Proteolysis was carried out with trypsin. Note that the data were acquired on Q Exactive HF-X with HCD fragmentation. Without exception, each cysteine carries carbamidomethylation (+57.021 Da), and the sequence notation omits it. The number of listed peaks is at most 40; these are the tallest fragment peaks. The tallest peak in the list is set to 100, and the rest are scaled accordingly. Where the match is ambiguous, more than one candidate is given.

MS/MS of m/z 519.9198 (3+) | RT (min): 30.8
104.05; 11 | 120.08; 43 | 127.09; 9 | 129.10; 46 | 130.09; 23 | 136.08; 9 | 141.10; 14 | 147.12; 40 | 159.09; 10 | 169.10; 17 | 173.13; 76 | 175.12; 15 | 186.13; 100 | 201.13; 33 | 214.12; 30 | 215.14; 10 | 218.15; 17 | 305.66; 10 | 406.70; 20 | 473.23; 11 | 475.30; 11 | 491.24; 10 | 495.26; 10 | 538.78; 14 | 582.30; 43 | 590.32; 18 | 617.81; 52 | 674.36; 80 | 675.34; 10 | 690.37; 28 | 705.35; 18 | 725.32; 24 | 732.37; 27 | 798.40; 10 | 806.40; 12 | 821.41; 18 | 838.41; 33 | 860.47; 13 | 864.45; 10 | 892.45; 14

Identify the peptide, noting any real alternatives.
#1 M[+15.9949]KNTFNTDDTNLK	99%

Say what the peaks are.
147.12	y1
475.30	y4
590.32	y5
705.35	y6
806.40	y7
491.24	b4
129.10	y1-18
130.09	y1-17
473.23	b4-18
104.05	imm(M)
120.08	imm(F)

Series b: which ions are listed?
b4.

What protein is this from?
Tyrosine decarboxylase (tdc, A0AAW8R8H0, Carnobacterium divergens), residues 1 to 13 (shared; other genes: 1).

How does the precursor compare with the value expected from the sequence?
That is an error of +15.1 ppm, since the calculated m/z is 519.9120.